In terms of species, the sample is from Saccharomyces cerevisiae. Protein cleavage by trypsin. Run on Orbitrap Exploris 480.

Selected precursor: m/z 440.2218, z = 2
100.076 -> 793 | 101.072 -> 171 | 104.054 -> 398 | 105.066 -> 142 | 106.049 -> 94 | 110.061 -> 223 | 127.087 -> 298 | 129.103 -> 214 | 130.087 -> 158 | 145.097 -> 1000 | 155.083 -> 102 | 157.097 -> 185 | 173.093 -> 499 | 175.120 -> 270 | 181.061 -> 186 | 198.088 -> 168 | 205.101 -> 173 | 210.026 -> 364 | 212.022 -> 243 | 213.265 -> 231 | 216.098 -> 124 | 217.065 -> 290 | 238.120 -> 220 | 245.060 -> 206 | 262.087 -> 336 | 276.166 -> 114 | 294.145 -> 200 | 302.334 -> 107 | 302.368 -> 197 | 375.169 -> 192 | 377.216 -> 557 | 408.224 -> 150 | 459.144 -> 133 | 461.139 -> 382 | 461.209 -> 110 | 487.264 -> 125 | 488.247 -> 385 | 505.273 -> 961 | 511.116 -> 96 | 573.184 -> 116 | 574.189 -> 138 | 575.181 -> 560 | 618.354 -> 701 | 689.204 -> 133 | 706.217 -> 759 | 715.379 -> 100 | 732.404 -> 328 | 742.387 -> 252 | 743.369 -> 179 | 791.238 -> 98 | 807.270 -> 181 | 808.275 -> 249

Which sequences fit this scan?
M[+15.9949]NLQTTR - 0.99

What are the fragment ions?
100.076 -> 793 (n/a) | 101.072 -> 171 (immonium Q) | 104.054 -> 398 (immonium M) | 105.066 -> 142 (n/a) | 106.049 -> 94 (n/a) | 110.061 -> 223 (n/a) | 127.087 -> 298 (n/a) | 129.103 -> 214 (n/a) | 130.087 -> 158 (n/a) | 145.097 -> 1000 (n/a) | 155.083 -> 102 (n/a) | 157.097 -> 185 (n/a) | 173.093 -> 499 (n/a) | 175.120 -> 270 (y1) | 181.061 -> 186 (n/a) | 198.088 -> 168 (b2-CH4SO) | 205.101 -> 173 (n/a) | 210.026 -> 364 (n/a) | 212.022 -> 243 (n/a) | 213.265 -> 231 (n/a) | 216.098 -> 124 (n/a) | 217.065 -> 290 (n/a) | 238.120 -> 220 (n/a) | 245.060 -> 206 (b2-NH3) | 262.087 -> 336 (b2) | 276.166 -> 114 (y2) | 294.145 -> 200 (n/a) | 302.334 -> 107 (n/a) | 302.368 -> 197 (n/a) | 375.169 -> 192 (b3) | 377.216 -> 557 (y3) | 408.224 -> 150 (p-CH4SO++) | 459.144 -> 133 (n/a) | 461.139 -> 382 (n/a) | 461.209 -> 110 (n/a) | 487.264 -> 125 (y4-H2O) | 488.247 -> 385 (y4-NH3) | 505.273 -> 961 (y4) | 511.116 -> 96 (n/a) | 573.184 -> 116 (n/a) | 574.189 -> 138 (n/a) | 575.181 -> 560 (n/a) | 618.354 -> 701 (y5) | 689.204 -> 133 (n/a) | 706.217 -> 759 (n/a) | 715.379 -> 100 (y6-NH3) | 732.404 -> 328 (y6) | 742.387 -> 252 (n/a) | 743.369 -> 179 (n/a) | 791.238 -> 98 (n/a) | 807.270 -> 181 (n/a) | 808.275 -> 249 (n/a)

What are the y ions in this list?
y1, y2, y3, y4, y5 and y6.